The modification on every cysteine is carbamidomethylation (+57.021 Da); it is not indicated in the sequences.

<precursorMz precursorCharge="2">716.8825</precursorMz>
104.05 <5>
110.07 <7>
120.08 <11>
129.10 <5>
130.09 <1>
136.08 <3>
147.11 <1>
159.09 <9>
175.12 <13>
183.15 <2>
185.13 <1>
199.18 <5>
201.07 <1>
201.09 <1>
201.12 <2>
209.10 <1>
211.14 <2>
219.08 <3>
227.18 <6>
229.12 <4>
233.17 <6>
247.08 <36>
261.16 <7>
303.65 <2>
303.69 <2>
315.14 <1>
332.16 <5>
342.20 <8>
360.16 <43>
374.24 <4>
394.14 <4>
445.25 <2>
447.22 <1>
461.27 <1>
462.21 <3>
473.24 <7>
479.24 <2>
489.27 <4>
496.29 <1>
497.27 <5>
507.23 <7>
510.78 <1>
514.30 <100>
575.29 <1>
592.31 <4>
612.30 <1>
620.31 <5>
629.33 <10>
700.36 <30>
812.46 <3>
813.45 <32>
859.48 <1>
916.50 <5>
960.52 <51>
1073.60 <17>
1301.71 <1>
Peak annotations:
m/z 104.05: imm. M
m/z 120.08: imm. F
m/z 175.12: y(1)
m/z 183.15: PL-CO internal
m/z 185.13: IA internal
m/z 199.18: IL-CO internal
m/z 201.12: DI-CO internal
m/z 211.14: PL internal
m/z 219.08: a(2)
m/z 227.18: IL internal
m/z 229.12: DI internal
m/z 233.17: LF-CO internal
m/z 247.08: b(2)
m/z 261.16: LF internal
m/z 332.16: a(3)
m/z 342.20: DIL internal
m/z 360.16: b(3)
m/z 374.24: ILF internal
m/z 445.25: a(4)
m/z 447.22: FIAD internal
m/z 473.24: b(4)
m/z 489.27: DILF internal
m/z 496.29: y(4)-H2O
m/z 497.27: y(4)-NH3
m/z 514.30: y(4)
m/z 592.31: a(5)
m/z 612.30: y(5)-NH3
m/z 620.31: b(5)
m/z 629.33: y(5)
m/z 700.36: y(6)
m/z 813.45: y(7)
m/z 960.52: y(8)
m/z 1073.60: y(9)
m/z 1301.71: y(11)
Suggested sequence: MDILFIADPLER
Reliability: near certain, 99%
Chemical formula: C65H105N15O19S
Mass error: +5.1 ppm
Intensity explained: 87%
Cleavages seen: 9 of 11
Observed mass: 1431.750 Da
Residues whose order the peaks leave open: P9-E11

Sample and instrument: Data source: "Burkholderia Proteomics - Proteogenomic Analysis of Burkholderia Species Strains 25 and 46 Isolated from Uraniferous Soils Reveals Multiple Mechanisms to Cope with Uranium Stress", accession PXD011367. Sample species: Burkholderia sp. H5.7(2011). Proteins were cut into peptides with trypsin. Analysis was carried out on Q Exactive.